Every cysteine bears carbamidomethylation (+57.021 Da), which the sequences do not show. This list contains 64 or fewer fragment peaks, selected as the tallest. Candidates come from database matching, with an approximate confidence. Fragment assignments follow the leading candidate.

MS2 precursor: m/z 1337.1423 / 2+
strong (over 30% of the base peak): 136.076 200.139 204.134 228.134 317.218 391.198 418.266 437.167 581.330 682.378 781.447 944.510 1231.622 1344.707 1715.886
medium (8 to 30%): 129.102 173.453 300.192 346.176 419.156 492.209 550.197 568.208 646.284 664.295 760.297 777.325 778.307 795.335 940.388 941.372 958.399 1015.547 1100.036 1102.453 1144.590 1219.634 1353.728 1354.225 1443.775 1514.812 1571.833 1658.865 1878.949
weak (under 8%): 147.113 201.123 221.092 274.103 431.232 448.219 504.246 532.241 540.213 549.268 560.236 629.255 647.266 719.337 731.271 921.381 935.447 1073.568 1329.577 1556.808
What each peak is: y1 (147.11) | y2 (204.13) | y3 (317.22) | y4 (418.27) | y5 (581.33) | y6 (682.38) | y7 (781.45) | y8 (944.51) | y9 (1015.55) | y10 (1144.59) | y11 (1231.62) | y12 (1344.71) | y13 (1443.78) | y14 (1514.81) | y15 (1571.83) | y16 (1658.87) | y17 (1715.89) | y18 (1878.95) | b2 (228.13) | b3 (391.20) | b4 (448.22) | b5 (549.27) | b6 (664.30) | b7 (795.34) | b8 (958.40) | b10 (1102.45) | b13 (1329.58) | y1-H2O (129.10) | y3-NH3 (300.19) | b5-NH3 (532.24) | b6-H2O (646.28) | b6-NH3 (647.27) | b7-H2O (777.33) | b7-NH3 (778.31) | b8-H2O (940.39) | b8-NH3 (941.37) | a2 (200.14) | LS internal (201.12) | YG internal (221.09) | GTD internal (274.10) | YGTD internal (437.17) | Imm-Y (136.08)
Likeliest peptide: NLYGTDMYGSGAVLSEAYVTYTLGK
Posterior probability: 99%
Runners-up: none in contention
Calculated monoisotopic mass: 2672.2680 Da; Mass error: +0.8 ppm; Intensity explained: 83%; Protein match: Outer membrane porin (SMUL_0926, A0AA86AMI0); Precursor neutral mass: 2672.270 Da; Stretches of unproven order: N1-L2

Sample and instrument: The study covers Sulfurospirillum multivorans and Sulfurospirillum cavolei NBRC 109482. Experimental condition: material: cells; extract: crude extract, short SDS gel cleanup. Protease used: trypsin. For these measurements the instrument was Orbitrap Fusion and fragmentation was done by HCD.